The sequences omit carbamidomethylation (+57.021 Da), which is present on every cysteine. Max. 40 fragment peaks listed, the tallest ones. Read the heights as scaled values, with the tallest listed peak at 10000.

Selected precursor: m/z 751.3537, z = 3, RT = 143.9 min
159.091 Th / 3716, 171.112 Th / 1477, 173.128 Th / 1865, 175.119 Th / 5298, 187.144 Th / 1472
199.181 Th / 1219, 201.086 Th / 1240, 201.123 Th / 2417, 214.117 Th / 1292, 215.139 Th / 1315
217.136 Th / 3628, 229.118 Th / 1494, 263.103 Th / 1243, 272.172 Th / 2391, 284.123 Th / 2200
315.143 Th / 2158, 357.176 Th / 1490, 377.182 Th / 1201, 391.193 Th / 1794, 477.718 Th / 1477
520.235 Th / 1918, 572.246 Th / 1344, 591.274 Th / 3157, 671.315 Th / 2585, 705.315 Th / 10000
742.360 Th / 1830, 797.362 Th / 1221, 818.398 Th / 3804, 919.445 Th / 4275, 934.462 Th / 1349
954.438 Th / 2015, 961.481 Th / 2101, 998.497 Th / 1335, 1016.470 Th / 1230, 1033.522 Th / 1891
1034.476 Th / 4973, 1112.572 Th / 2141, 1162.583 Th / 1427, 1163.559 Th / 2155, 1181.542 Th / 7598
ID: WQQEVAETVFDTINAETDR, probability 99%
Modifications: none | Chemical formula: C97H146N26O36 | Taxon: Mus musculus | Observed mass: 2251.039 Da | Stretches of unproven order: W1-Q2, Q3-E4, A6-V9, T17-D18
Annotation:
159.091 Th / 3716 immonium W, 171.112 Th / 1477 int(VA), 173.128 Th / 1865 int(TV-28), 175.119 Th / 5298 y1, 187.144 Th / 1472 int(TI-28)
199.181 Th / 1219 unassigned, 201.086 Th / 1240 int(AE), 201.123 Th / 2417 int(TV), 214.117 Th / 1292 unassigned, 215.139 Th / 1315 int(TI)
217.136 Th / 3628 unassigned, 229.118 Th / 1494 int(EV), 263.103 Th / 1243 int(FD), 272.172 Th / 2391 unassigned, 284.123 Th / 2200 unassigned
315.143 Th / 2158 b2, 357.176 Th / 1490 int(QEV), 377.182 Th / 1201 unassigned, 391.193 Th / 1794 y3, 477.718 Th / 1477 unassigned
520.235 Th / 1918 y4, 572.246 Th / 1344 b4, 591.274 Th / 3157 y5, 671.315 Th / 2585 b5, 705.315 Th / 10000 y6
742.360 Th / 1830 unassigned, 797.362 Th / 1221 unassigned, 818.398 Th / 3804 y7, 919.445 Th / 4275 y8, 934.462 Th / 1349 unassigned
954.438 Th / 2015 b8-18, 961.481 Th / 2101 unassigned, 998.497 Th / 1335 unassigned, 1016.470 Th / 1230 y9-18, 1033.522 Th / 1891 unassigned
1034.476 Th / 4973 y9, 1112.572 Th / 2141 unassigned, 1162.583 Th / 1427 unassigned, 1163.559 Th / 2155 unassigned, 1181.542 Th / 7598 y10

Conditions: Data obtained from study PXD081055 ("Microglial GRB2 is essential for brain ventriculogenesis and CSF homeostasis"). This sample is of Mus musculus origin. Conditions of this sample: material: whole brain; genotype: wild type (Grb2 fl/fl control). Proteolysis was carried out with trypsin. Note that the data were acquired on Q Exactive Plus with HCD fragmentation.